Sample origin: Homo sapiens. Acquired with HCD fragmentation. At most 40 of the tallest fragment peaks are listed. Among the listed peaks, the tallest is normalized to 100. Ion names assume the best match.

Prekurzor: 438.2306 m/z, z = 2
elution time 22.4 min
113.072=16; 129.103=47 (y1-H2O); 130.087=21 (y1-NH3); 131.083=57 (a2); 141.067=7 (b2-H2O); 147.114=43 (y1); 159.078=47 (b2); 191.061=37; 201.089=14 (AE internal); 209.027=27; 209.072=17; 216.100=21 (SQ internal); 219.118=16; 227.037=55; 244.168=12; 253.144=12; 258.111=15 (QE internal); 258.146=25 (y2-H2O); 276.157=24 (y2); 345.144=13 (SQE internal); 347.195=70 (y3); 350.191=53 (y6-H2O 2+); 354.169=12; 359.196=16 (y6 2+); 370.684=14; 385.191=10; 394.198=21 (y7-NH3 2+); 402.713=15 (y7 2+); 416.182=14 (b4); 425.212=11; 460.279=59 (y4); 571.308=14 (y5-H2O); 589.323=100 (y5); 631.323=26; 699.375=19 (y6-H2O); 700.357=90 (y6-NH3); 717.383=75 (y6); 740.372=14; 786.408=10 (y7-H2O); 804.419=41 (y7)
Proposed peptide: ASQEIAEK, 0.70; or ASQELAEK, 0.30
The I/L forms fit the peaks equally well.